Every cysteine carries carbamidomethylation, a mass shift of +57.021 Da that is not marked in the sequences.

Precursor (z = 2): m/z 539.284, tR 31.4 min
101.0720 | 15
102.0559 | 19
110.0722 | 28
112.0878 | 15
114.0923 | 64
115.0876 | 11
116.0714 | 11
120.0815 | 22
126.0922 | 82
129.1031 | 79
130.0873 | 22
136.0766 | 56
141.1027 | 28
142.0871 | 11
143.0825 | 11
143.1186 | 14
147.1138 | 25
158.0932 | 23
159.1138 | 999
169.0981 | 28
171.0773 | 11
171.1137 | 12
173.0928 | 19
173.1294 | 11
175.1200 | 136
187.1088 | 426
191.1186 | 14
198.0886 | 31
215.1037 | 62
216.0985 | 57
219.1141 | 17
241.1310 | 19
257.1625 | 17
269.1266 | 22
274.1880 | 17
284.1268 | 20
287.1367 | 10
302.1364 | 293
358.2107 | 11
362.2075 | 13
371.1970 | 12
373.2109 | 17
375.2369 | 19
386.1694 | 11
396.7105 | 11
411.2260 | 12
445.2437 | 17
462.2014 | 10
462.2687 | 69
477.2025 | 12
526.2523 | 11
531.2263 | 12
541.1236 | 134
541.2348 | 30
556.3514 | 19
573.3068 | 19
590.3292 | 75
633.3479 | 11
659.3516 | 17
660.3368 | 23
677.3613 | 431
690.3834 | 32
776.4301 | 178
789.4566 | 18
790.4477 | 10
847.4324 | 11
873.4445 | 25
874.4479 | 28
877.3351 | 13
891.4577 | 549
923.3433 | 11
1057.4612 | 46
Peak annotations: y(1)+ +R (175.12), y(2)+ +V (274.19), y(3)+ +T (375.24), y(4)+ +S (462.27), y(5)+ +Q (590.33), y(6)+ +S (677.36), y(7)+ +V (776.43), y(8)+ +D (891.46), b(2)+ +SV (187.11), b(3)+ +D (302.14), y(1)-NH3+ (158.09), y(2)-NH3+ (257.16), y(3)-NH3+ (358.21), y(4)-NH3+ (445.24), y(5)-NH3+ (573.31), y(6)-H2O+ (659.35), y(6)-NH3+ (660.34), y(8)-H2O+ (873.44), b(2)-H2O+ (169.10), b(3)-H2O+ (284.13), a(2)+ (159.11), internal-SQ-H2O (198.09), internal-VD (215.10), internal-SQ (216.10), imm Q (101.07), imm R-NH3 (112.09), y(8)-H2O+ 13C (874.45)
Best hit: SVDVSQSTVR, probability 0.99
Modified residues: none
Formula: C43H76N14O18
Calculated monoisotopic mass: 1076.5462 Da
Matched intensity: 77%
Bonds covered: 8 of 9
Source protein: I-AAA protease (YME1, A0A1D8PME0)
Residues: 214-223
Neutral mass: 1076.553 Da

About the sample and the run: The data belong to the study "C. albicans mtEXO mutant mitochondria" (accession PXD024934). Species of origin: Candida albicans. Conditions of this sample: material: isolated mitochondria; extract: FASP trypsin digest. The protease here was trypsin. Instrument: LTQ Orbitrap Elite (fragmentation by HCD).